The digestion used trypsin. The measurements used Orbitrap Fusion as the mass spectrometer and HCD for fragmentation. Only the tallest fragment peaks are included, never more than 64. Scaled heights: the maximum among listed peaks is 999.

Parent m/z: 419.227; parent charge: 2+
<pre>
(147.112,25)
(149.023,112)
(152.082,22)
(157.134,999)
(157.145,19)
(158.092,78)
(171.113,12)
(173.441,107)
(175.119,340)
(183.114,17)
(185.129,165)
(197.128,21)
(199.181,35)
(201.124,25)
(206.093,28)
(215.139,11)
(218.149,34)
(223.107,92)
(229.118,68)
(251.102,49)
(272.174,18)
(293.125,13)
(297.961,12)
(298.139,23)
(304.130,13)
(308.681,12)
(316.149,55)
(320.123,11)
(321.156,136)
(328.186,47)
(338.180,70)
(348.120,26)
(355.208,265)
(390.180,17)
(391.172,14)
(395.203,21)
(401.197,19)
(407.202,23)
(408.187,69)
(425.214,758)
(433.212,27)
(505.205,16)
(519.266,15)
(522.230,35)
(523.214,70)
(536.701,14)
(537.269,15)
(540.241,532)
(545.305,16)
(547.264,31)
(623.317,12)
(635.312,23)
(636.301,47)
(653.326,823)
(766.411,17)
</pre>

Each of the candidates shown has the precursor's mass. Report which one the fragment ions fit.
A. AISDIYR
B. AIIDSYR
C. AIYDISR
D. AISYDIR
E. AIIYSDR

B, which is AIIDSYR.

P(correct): 99%
Interpreted peaks: 157.134: a2, 653.326: y5, 425.214: y3, 540.241: y4, 175.119: y1, 185.129: b2, 321.156: y2-NH3, 223.107: internal SY-CO, 158.092: y1-NH3, 523.214: y4-NH3, 338.180: y2, 408.187: y3-NH3, 229.118: internal ID, 316.149: internal IDS, 251.102: internal SY, 636.301: y5-NH3, 522.230: y4-H2O, 201.124: internal ID-CO, 635.312: y5-H2O, 407.202: y3-H2O, 298.139: internal IDS-H2O, 766.411: y6